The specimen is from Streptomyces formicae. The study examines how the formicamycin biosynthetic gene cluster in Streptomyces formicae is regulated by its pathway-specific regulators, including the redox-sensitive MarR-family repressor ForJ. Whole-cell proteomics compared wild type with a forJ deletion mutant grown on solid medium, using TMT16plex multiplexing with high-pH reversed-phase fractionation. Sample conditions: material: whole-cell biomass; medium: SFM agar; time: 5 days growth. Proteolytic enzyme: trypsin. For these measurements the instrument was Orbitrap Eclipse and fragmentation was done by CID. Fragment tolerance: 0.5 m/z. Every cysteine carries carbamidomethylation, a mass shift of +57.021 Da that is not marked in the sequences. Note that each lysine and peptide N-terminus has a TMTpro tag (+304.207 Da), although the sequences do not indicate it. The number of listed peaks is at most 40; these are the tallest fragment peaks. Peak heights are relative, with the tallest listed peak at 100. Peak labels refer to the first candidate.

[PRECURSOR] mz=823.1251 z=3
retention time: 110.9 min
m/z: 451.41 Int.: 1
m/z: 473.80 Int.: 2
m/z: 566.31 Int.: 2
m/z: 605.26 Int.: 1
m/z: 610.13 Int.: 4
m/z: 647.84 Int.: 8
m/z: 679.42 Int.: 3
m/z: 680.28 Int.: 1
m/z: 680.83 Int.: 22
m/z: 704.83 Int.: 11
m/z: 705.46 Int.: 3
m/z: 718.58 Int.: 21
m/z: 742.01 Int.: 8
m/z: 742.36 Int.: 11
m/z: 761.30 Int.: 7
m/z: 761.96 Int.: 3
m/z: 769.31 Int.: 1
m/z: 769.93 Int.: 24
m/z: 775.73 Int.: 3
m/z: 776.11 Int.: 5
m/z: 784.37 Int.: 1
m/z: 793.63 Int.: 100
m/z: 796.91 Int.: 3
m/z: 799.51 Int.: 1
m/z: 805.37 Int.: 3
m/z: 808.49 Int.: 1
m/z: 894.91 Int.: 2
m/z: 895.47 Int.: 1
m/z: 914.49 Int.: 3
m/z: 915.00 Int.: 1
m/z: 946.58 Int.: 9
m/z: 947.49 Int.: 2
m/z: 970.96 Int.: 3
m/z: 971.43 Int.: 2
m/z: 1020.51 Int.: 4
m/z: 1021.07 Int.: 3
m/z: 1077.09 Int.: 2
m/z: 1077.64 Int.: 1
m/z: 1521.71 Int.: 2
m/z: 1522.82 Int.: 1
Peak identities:
mz,ion
679.42,y3
946.58,y6
473.80,y6^2
704.83,b10^2
1521.71,b11
761.30,b11^2
894.91,b14^2
947.49,y6 isotope
1522.82,b11 isotope
Top hit: DDEVDAFLQALPGILDK
Confidence in the match: 0.90
Modifications: only the fixed ones; Precursor mass error: +1.3 ppm; Intensity explained: 14%; Bonds covered: 3 of 16; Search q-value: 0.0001; Precursor neutral mass: 2466.353 Da